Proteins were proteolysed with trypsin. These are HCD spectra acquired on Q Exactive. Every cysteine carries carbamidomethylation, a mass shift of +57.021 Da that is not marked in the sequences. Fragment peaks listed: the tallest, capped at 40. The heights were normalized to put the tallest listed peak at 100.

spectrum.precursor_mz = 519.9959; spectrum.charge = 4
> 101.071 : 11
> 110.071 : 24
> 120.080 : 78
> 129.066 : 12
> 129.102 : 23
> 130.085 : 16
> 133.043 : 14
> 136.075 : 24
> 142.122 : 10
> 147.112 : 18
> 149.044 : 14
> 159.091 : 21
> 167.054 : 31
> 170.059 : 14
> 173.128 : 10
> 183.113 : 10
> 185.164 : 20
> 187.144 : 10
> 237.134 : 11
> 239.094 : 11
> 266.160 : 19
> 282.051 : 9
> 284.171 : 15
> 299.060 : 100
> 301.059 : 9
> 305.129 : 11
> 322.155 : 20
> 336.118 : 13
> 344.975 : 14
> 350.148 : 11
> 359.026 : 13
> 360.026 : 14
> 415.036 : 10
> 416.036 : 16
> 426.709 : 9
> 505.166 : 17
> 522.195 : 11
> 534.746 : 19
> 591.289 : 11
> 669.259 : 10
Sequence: WYGDFQVLTDCTAHVHK
Confidence: very high
Other contenders: none
Modifications: only the fixed ones
Elemental formula: C94H133N25O27S
Precursor mass error: +1.0 ppm
Cleavages seen: 8 of 16
Observed mass: 2075.954 Da
Order not fixed by the main ion series: W1-Y2, G3-D4, Q6-V7, T9-D10, C11-V15
Matched peaks:
  101.071 Imm-Q
  110.071 Imm-H
  120.080 Imm-F
  129.102 y1-H2O
  130.085 y1-NH3
  133.043 Imm-C(cam)
  136.075 Imm-Y
  147.112 y1
  159.091 Imm-W
  266.160 y2-H2O
  284.171 y2
  322.155 a2
  336.118 YGD internal
  350.148 b2
  426.709 y7^2
  522.195 b4
  534.746 y9^2
  591.289 y10^2
  669.259 b5